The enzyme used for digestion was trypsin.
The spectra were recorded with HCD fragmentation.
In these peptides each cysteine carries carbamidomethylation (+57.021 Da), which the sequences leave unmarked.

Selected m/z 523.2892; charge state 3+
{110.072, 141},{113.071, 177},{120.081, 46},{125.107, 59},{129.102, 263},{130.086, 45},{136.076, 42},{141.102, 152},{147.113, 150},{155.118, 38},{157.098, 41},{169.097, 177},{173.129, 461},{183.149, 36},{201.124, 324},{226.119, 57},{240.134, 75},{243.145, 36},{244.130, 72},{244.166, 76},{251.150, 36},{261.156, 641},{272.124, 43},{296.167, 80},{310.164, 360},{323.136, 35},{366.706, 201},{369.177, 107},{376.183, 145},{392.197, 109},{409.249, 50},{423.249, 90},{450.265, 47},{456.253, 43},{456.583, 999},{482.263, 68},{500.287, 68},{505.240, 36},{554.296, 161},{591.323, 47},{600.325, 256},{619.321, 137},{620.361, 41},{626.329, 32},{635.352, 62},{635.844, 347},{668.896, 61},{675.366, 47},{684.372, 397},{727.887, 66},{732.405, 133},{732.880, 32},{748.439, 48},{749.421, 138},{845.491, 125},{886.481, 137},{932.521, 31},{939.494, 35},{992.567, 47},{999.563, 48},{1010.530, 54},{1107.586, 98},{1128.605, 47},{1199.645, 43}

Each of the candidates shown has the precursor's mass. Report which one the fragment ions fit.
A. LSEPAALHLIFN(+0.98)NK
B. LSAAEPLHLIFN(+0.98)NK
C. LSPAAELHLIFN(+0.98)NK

C

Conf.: 99%
Fragment annotation: 110.07 [imm. H]; 120.08 [imm. F]; 129.10 [y1-H2O]; 130.09 [y1-NH3]; 141.10 [internal PA-CO]; 147.11 [y1]; 169.10 [internal PA]; 173.13 [a2]; 201.12 [b2]; 240.13 [internal PAA]; 243.15 [y2-H2O]; 244.13 [y2-NH3]; 251.15 [internal LH]; 261.16 [y2]; 272.12 [internal AAE]; 369.18 [internal PAAE]; 376.18 [y3]; 456.58 [y12³⁺]; 482.26 [internal PAAEL]; 500.29 [y8²⁺]; 505.24 [y4-H2O]; 591.32 [y10-H2O²⁺]; 600.33 [y10²⁺]; 619.32 [internal PAAELH]; 635.84 [y11²⁺]; 675.37 [y12-H2O²⁺]; 684.37 [y12²⁺]; 727.89 [y13²⁺]; 749.42 [y6]; 886.48 [y7]; 932.52 [b9]; 999.56 [y8]; 1128.61 [y9]; 1199.65 [y10]